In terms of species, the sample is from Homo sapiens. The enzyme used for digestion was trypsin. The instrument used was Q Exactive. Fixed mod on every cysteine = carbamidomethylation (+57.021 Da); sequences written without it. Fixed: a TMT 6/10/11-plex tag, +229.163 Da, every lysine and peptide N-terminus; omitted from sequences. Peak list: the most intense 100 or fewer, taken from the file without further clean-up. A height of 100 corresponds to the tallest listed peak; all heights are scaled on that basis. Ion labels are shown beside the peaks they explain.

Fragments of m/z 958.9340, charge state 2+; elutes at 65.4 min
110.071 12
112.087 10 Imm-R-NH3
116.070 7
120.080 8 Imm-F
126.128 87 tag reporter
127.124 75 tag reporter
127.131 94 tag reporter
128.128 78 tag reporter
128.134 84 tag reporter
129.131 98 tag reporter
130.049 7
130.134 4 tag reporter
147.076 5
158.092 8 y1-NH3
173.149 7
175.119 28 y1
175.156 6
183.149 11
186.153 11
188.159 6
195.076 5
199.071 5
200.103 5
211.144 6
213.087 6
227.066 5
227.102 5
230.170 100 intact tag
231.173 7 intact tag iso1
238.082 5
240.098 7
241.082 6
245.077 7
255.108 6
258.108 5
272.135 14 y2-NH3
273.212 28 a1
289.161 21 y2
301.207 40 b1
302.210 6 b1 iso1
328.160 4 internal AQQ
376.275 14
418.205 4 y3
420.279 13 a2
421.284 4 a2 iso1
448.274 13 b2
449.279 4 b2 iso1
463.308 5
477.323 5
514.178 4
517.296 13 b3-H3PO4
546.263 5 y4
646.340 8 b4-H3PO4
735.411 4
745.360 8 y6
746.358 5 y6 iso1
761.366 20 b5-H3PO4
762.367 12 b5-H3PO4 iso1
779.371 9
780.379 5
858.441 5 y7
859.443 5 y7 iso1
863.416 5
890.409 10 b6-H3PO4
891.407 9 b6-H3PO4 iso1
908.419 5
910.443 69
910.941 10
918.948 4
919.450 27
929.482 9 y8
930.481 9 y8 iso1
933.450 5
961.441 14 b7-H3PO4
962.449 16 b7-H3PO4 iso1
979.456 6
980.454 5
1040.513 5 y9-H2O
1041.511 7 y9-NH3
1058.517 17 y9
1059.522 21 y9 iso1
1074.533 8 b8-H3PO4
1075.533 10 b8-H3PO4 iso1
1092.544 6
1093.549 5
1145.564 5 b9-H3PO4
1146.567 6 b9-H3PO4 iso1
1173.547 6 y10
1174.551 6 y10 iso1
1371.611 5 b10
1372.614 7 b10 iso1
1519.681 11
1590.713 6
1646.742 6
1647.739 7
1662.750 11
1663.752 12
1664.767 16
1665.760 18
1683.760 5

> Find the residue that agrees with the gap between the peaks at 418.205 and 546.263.
Peak-to-peak difference 128.058; matches glutamine (Q), residue mass 128.059.

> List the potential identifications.
AFS[Phospho]EDEALAQQENR (99%)